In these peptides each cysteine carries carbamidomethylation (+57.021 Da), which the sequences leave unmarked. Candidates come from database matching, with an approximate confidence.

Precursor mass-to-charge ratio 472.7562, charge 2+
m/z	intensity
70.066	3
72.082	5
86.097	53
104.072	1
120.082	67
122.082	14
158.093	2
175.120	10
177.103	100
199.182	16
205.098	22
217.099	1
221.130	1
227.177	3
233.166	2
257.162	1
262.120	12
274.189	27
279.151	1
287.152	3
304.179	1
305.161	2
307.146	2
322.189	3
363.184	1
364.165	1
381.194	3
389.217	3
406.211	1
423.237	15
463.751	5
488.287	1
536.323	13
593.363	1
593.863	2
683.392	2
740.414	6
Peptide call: GFGFITFR, probability 99%
Mods: none
Calculated mass: 943.4916 Da
Explained intensity: 77%
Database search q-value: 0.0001
Measured neutral mass: 943.498 Da
Assignments:
y1 +R	175.120
y2 +F	322.189
y3 +T	423.237
y4 +I	536.323
y5 +F	683.392
y6 +G	740.414
b2 +GF	205.098
b3 +G	262.120
y1-NH3	158.093
y2-H2O	304.179
y2-NH3	305.161
y3-NH3	406.211
a2	177.103
precursor-H2O++	463.751
imm(L/I)	86.097
imm(F)	120.082

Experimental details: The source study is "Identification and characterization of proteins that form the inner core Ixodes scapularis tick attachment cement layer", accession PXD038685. Organisms in this study: Ixodes scapularis and Oryctolagus cuniculus. Conditions of this sample: extract: urea protein extract, trypsin digest. The proteins were cleaved with trypsin. These spectra were measured on Q Exactive HF.